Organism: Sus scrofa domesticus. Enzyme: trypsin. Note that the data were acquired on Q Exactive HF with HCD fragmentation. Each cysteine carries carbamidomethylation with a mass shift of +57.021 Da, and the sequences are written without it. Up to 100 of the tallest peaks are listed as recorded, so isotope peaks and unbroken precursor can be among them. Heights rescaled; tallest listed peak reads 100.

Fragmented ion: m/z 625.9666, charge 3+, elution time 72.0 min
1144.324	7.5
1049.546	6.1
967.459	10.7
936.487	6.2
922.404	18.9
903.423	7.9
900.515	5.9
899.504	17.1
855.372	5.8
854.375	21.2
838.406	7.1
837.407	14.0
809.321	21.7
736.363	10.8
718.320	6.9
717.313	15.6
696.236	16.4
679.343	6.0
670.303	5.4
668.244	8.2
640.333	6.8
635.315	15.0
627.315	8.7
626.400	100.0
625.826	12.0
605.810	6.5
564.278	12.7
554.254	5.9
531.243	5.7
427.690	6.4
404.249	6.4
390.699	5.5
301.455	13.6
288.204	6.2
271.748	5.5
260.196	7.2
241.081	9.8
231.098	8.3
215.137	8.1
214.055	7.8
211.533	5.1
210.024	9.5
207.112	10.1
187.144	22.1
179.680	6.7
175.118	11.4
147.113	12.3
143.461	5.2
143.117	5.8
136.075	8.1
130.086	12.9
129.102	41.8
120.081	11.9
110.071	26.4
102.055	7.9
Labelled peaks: {"147.113": "y1", "260.196": "y2", "404.249": "y4", "564.278": "y5", "635.315": "y6", "736.363": "y7", "837.407": "y8", "936.487": "y9", "129.102": "y1-H2O", "130.086": "y1-NH3", "241.081": "b2-H2O", "696.236": "b6-H2O", "809.321": "b7-H2O", "922.404": "b8-H2O", "102.055": "a1", "231.098": "a2", "110.071": "imm. H", "838.406": "y8 13C"}
Top hit: EEGCTHIIVTTACGSLK - secure
Modified residues: only the fixed ones | Calculated monoisotopic mass: 1874.8866 Da | Matched intensity: 38% | Backbone bonds with an ion: 8 of 16 | Organism: Sus scrofa | Measured neutral mass: 1874.878 Da | Residues the ladder does not order: E1-I8, G14-S15